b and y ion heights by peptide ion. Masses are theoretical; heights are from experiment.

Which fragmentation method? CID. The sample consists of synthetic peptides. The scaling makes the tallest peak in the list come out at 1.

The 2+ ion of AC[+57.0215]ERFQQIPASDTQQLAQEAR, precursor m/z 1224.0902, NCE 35
517.219=0.02 = b4
574.294=0.02 = y5
664.287=0.01 = b5
687.378=0.02 = y6
792.346=0.03 = b6
815.437=0.02 = y7
892.450=0.02 = y16++
920.404=0.07 = b7
943.496=0.02 = y8
1033.488=0.17 = b8
1036.995=0.02 = b18++
1044.035=0.11 = y18++
1044.543=1.00 = y9
1108.556=0.05 = y19++
1159.570=0.04 = y10
1188.572=0.01 = y20++
1201.578=0.06 = b10
1246.602=0.02 = y11
1288.610=0.02 = b11
1317.639=0.01 = y12
1403.637=0.61 = b12
1414.692=0.35 = y13
1527.776=0.05 = y14
1632.744=0.01 = b14
1655.835=0.01 = y15
1760.802=0.02 = b15
1783.893=0.01 = y16
1873.886=0.02 = b16
1930.962=0.02 = y17
1944.923=0.01 = b17

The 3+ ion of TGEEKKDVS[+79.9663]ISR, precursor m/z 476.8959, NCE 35
159.076=0.04 = b2
175.119=0.01 = y1
262.151=0.04 = y2
288.119=0.03 = b3
321.155=0.04 = y5++
337.179=0.02 = b6++
375.235=0.08 = y3
394.693=0.11 = b7++
417.162=0.03 = b4
444.227=1.00 = b8++
506.763=0.03 = y8++
542.233=0.04 = y4
545.257=0.01 = b5
571.284=0.03 = y9++
635.806=0.03 = y10++
641.302=0.01 = y5
664.316=0.05 = y11++
673.352=0.02 = b6
788.378=0.03 = b7

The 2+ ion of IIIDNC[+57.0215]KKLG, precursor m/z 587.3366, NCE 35
189.123=0.03 = y2
227.175=0.26 = b2
317.218=0.48 = y3
340.259=0.04 = b3
360.197=0.13 = y6++
417.711=0.07 = y7++
429.231=0.02 = b7++
445.313=0.04 = y4
455.286=0.11 = b4
474.253=1.00 = y8++
493.279=0.14 = b8++
530.795=0.29 = y9++
549.821=0.64 = b9++
569.329=0.48 = b5
605.344=0.04 = y5
719.387=0.23 = y6
729.360=0.04 = b6
834.414=0.28 = y7
857.455=0.06 = b7
947.498=0.48 = y8
985.550=0.11 = b8
1060.582=0.01 = y9

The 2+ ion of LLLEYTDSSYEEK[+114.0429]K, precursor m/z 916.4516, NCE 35
340.259=0.07 = b3
389.251=0.21 = y2
469.302=0.12 = b4
492.735=0.01 = y7++
518.293=0.15 = y3
550.249=0.01 = y8++
600.773=0.03 = y9++
632.365=0.12 = b5
647.336=0.20 = y4
682.304=0.22 = y10++
733.413=0.07 = b6
746.826=0.17 = y11++
803.368=0.95 = y12++
810.399=0.30 = y5
843.399=0.02 = b13++
848.440=0.19 = b7
859.910=0.29 = y13++
897.431=0.27 = y6
935.472=0.04 = b8
984.463=0.68 = y7
1022.504=0.04 = b9
1099.490=0.67 = y8
1185.567=0.04 = b10
1200.538=1.00 = y9
1314.610=0.07 = b11
1363.601=0.76 = y10
1443.653=0.07 = b12
1492.644=0.30 = y11
1605.728=0.11 = y12
1685.791=0.11 = b13

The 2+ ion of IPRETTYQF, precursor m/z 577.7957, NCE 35
166.086=0.03 = y1
248.648=0.02 = b4++
294.145=0.14 = y2
367.245=0.05 = b3
431.227=0.06 = b7++
457.208=0.06 = y3
472.727=0.09 = y7++
495.256=1.00 = b8++
496.288=0.25 = b4
521.254=0.18 = y8++
558.256=0.03 = y4
597.336=0.10 = b5
659.304=0.02 = y5
698.383=0.18 = b6
788.346=0.02 = y6
861.446=0.68 = b7
944.447=0.03 = y7
989.505=0.21 = b8
1041.500=0.04 = y8

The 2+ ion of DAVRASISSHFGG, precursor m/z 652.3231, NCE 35
280.129=0.06 = y3
417.188=0.07 = y4
442.241=0.05 = b4
504.220=0.61 = y5
509.757=0.02 = y10++
512.762=1.00 = b10++
513.278=0.28 = b5
559.291=0.13 = y11++
586.296=0.79 = b11++
591.252=0.13 = y6
594.810=0.40 = y12++
600.310=0.06 = b6
614.807=0.50 = b12++
704.336=0.04 = y7
713.394=0.20 = b7
791.368=0.03 = y8
800.426=0.18 = b8
862.405=0.04 = y9
887.458=0.48 = b9
1018.506=0.02 = y10
1024.517=0.32 = b10

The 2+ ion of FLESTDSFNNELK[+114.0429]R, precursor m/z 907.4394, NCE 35
261.160=0.05 = b2
390.202=0.15 = b3
417.257=0.29 = y2
477.234=0.08 = b4
517.773=0.02 = y7++
530.341=0.39 = y3
561.289=0.06 = y8++
578.282=0.03 = b5
618.802=0.05 = y9++
659.383=0.32 = y4
669.326=0.08 = y10++
693.309=0.21 = b6
712.842=0.45 = y11++
773.426=0.50 = y5
777.363=0.49 = y12++
780.341=0.07 = b7
833.905=0.11 = y13++
887.469=0.71 = y6
927.409=0.07 = b8
1034.538=0.53 = y7
1041.452=0.07 = b9
1121.570=1.00 = y8
1155.495=0.05 = b10
1236.597=0.68 = y9
1284.538=0.08 = b11
1337.644=0.30 = y10
1397.622=0.07 = b12
1424.676=0.40 = y11
1553.719=0.11 = y12
1639.760=0.28 = b13

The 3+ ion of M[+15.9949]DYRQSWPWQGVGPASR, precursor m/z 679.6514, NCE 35
244.135=0.01 = y5++
262.151=0.02 = y2
263.070=0.01 = b2
293.669=0.03 = y6++
355.650=0.02 = b5++
386.209=0.04 = y8++
399.166=0.02 = b6++
426.133=0.02 = b3
430.241=0.20 = y4
479.249=0.02 = y9++
487.262=0.44 = y5
492.206=0.17 = b7++
527.775=1.00 = y10++
540.732=0.09 = b8++
582.234=0.05 = b4
586.331=0.12 = y6
620.815=0.12 = y11++
633.772=0.21 = b9++
643.352=0.73 = y7
664.331=0.08 = y12++
697.801=0.35 = b10++
710.293=0.06 = b5
726.312=0.17 = b11++
728.360=0.03 = y13++
771.411=0.26 = y8
775.846=0.40 = b12++
797.325=0.13 = b6
804.357=0.26 = b13++
806.411=0.06 = y14++
852.883=0.02 = b14++
887.942=0.06 = y15++
888.402=0.08 = b15++
931.918=0.09 = b16++
945.456=0.03 = y16++
957.490=0.06 = y9
983.404=0.75 = b7
1054.543=0.23 = y10
1266.536=0.03 = b9

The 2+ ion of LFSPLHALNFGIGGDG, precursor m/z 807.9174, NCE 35
248.088=0.01 = y3
261.160=0.05 = b2
305.109=0.33 = y4
348.192=0.12 = b3
418.193=0.16 = y5
440.258=0.01 = b8++
445.245=0.01 = b4
475.215=0.41 = y6
497.279=0.01 = b9++
529.257=0.04 = y11++
558.329=0.11 = b5
570.814=0.02 = b10++
585.799=0.07 = y12++
599.324=0.22 = b11++
622.283=0.68 = y7
634.325=0.20 = y13++
655.866=0.40 = b12++
677.841=0.64 = y14++
684.377=0.23 = b13++
695.388=0.23 = b6
712.888=0.20 = b14++
736.326=0.57 = y8
751.375=0.06 = y15++
766.425=0.25 = b7
770.401=1.00 = b15++
849.410=0.14 = y9
879.509=0.71 = b8
920.447=0.10 = y10
993.552=0.71 = b9
1057.506=0.11 = y11
1140.620=0.81 = b10
1170.590=0.03 = y12
1197.641=0.34 = b11
1267.643=0.22 = y13
1310.726=0.86 = b12
1354.675=0.21 = y14
1367.747=0.03 = b13

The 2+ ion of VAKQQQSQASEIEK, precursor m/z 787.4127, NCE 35
276.155=0.21 = y2
299.208=0.07 = b3
385.711=0.11 = b7++
389.239=0.41 = y3
427.266=0.47 = b4
485.259=0.05 = b9++
518.282=0.14 = y4
555.325=0.21 = b5
574.283=0.03 = y10++
605.314=0.30 = y5
638.312=0.12 = y11++
649.839=0.08 = b12++
676.351=0.58 = y6
683.383=0.37 = b6
702.360=0.89 = y12++
714.360=0.11 = b13++
737.878=0.62 = y13++
770.416=0.38 = b7
804.410=0.18 = y7
891.442=1.00 = y8
898.474=0.37 = b8
969.511=0.26 = b9
1019.500=0.41 = y9
1056.543=0.21 = b10
1147.559=0.64 = y10
1185.586=0.29 = b11
1275.618=0.33 = y11
1298.670=0.45 = b12
1403.713=0.03 = y12
1427.713=0.23 = b13

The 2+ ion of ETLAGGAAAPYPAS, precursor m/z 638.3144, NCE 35
274.140=0.41 = y3
344.182=0.03 = b3
415.219=0.05 = b4
437.203=0.03 = y4
472.240=0.04 = b5
529.262=0.16 = b6
534.256=0.73 = y5
600.299=0.20 = b7
605.293=0.71 = y6
671.336=0.56 = b8
676.330=0.21 = y7
742.373=0.60 = b9
747.367=0.07 = y8
804.389=0.05 = y9
839.426=0.02 = b10
861.410=0.13 = y10
932.447=0.07 = y11
1002.489=1.00 = b11
1045.531=0.01 = y12
1170.579=0.03 = b13

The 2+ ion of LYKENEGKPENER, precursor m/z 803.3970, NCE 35
304.162=0.02 = y2
405.250=0.02 = b3
418.204=0.07 = y3
534.292=0.11 = b4
536.755=0.01 = y9++
547.247=0.02 = y4
601.276=0.03 = y10++
644.300=1.00 = y5
648.335=0.06 = b5
665.323=0.50 = y11++
746.855=0.14 = y12++
772.395=0.08 = y6
777.378=0.14 = b6
829.416=0.37 = y7
834.399=0.03 = b7
958.459=0.10 = y8
962.494=0.46 = b8
1072.502=0.21 = y9
1188.589=0.06 = b10
1201.544=0.18 = y10
1302.632=0.01 = b11
1329.639=0.03 = y11
1431.675=0.06 = b12

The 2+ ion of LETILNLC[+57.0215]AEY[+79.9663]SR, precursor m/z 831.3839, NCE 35
243.134=0.01 = b2
262.151=0.05 = y2
344.182=0.09 = b3
433.149=0.02 = y6++
457.266=0.11 = b4
489.691=0.03 = y7++
505.181=0.29 = y3
570.350=0.12 = b5
603.255=0.12 = y9++
634.223=0.24 = y4
659.797=0.08 = y10++
684.393=0.23 = b6
705.260=0.41 = y5
710.321=0.31 = y11++
774.842=0.12 = y12++
797.477=0.30 = b7
865.291=0.72 = y6
957.507=0.09 = b8
978.375=0.50 = y7
1028.544=0.10 = b9
1092.418=1.00 = y8
1157.587=0.14 = b10
1205.502=0.62 = y9
1318.586=0.10 = y10
1400.617=0.09 = b11
1419.634=0.07 = y11
1487.649=0.03 = b12